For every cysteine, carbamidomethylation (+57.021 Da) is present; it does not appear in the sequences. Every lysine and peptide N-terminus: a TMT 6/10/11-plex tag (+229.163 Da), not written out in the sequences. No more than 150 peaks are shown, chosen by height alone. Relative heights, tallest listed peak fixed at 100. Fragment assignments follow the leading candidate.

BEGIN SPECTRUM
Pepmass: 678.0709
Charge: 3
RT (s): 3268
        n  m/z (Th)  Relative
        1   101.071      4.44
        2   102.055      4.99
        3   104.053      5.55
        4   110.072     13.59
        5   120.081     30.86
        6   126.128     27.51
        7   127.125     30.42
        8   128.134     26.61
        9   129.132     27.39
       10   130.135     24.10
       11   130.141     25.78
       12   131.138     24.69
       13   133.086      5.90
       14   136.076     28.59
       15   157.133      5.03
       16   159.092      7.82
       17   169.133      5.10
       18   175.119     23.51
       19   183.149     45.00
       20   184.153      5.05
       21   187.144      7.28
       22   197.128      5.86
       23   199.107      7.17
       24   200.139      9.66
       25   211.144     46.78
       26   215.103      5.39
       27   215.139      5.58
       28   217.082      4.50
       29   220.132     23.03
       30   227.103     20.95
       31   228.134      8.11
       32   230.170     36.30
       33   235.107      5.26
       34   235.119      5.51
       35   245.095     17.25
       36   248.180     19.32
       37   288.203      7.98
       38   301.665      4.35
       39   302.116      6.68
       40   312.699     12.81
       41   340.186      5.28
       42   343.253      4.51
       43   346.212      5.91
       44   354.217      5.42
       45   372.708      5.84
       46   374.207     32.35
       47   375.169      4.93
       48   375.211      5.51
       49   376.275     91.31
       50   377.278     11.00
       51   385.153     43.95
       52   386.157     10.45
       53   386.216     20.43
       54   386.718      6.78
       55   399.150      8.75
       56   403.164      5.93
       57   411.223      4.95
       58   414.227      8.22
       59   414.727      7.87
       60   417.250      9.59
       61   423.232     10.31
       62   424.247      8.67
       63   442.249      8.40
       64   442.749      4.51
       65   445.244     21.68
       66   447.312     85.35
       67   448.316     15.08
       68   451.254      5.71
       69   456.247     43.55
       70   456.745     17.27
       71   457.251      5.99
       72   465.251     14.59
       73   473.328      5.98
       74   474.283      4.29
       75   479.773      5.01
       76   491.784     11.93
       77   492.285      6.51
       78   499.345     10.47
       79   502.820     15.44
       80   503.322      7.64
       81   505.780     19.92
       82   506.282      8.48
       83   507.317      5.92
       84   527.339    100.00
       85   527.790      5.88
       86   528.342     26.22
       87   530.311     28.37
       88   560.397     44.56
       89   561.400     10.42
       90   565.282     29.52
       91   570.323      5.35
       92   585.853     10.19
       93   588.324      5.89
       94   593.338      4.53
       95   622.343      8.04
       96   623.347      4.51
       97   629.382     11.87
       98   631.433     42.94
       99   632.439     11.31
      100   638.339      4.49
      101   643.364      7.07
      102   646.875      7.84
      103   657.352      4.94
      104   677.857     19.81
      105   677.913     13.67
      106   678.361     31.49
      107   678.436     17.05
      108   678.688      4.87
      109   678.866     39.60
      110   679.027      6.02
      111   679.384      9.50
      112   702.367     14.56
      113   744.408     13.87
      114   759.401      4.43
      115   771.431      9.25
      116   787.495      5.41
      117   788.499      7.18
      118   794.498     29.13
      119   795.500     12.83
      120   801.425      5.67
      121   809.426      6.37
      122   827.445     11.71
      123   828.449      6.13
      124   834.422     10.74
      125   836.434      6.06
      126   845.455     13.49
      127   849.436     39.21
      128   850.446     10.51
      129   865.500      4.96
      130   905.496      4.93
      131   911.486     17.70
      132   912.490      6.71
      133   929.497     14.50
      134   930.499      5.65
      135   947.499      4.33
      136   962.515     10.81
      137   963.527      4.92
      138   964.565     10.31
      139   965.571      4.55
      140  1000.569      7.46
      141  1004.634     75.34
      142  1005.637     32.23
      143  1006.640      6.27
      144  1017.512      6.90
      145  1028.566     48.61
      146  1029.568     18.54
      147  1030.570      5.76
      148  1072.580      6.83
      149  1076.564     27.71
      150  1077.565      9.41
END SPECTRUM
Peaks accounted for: 527.34: b3, 376.28: y1, 447.31: y2, 1004.63: y7, 1028.57: b8, 560.40: y3, 631.43: y4, 230.17: cleaved tag, 374.21: int PLY, 1005.64: y7 M+1, 127.13: reporter ion, 794.50: y5, 136.08: Y immonium, 126.13: reporter ion, 129.13: reporter ion, 128.13: reporter ion, 528.34: b3 M+1, 130.14: reporter ion, 131.14: reporter ion, 130.14: reporter ion, 445.24: int PLYA, 1029.57: b8 M+1, 911.49: b7-H2O, 502.82: y7 2+, 448.32: y2 M+1, 929.50: b7, 795.50: y5 M+1, 632.44: y4 M+1, 377.28: y1 M+1, 499.35: a3, 561.40: y3 M+1, 964.57: b8-CH4SO, 771.43: b5, 503.32: y7 2+ M+1, 1000.57: a8, 912.49: b7-H2O M+1, 302.12: int PM[Oxidation]G, 1006.64: y7 M+2, 403.16: int PM[Oxidation]GT, 1030.57: b8 M+2, 930.50: b7 M+1, 104.05: M immonium, 375.21: int PLY M+1, 865.50: b7-CH4SO, 965.57: b8-CH4SO M+1
Interpretation: SPLPM[Oxidation]GTVPLYALAK (confidence 99%)
Mods: oxidation on M5
Chemical formula: C89[13C]8H160N18[15N]2O24S
Explained intensity: 48%
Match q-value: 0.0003
Stretches of unproven order: S1-L3, P4-M5, G6-T7, P9-L10

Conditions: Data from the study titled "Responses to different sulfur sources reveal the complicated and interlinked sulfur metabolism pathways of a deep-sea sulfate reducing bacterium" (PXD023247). Species of origin: Oceanidesulfovibrio marinus. Conditions of this sample: run type: fraction series; strain: CS1; material: cells. The proteins underwent trypsin digestion. Instrument used: Q Exactive Plus. Fragmentation used: HCD.